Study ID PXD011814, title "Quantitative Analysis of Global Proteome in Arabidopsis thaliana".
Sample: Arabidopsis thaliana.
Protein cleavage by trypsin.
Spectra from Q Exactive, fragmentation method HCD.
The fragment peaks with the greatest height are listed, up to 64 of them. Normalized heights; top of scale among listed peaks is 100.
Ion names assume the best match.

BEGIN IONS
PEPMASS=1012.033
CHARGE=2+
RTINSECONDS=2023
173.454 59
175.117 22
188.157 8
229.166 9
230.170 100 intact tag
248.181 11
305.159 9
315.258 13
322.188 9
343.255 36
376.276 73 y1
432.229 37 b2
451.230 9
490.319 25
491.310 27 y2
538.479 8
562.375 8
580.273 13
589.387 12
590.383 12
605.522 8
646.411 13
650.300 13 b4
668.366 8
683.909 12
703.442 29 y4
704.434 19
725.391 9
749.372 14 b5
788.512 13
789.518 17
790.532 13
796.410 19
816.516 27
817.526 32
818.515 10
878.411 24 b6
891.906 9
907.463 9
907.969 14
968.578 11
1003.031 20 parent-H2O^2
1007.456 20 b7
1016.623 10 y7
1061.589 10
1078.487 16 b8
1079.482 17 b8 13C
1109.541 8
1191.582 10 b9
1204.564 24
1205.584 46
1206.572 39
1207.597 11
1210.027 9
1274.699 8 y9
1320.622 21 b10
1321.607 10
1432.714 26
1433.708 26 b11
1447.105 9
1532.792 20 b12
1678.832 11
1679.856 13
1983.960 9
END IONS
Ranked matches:
- [+229.1629]-SDMSVEEAIELVDK[+229.1629] | 0.99
PTMs: a TMT 6/10/11-plex tag on the N-terminus and a TMT 6/10/11-plex tag on K14
Elemental formula: C81[13C]8H149N17[15N]2O31S
Theoretical neutral mass: 2022.0597 Da
Bond coverage: 11 of 13
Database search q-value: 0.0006
Neutral mass: 2022.051 Da
Order not fixed by the main ion series: S1-D2, M3-S4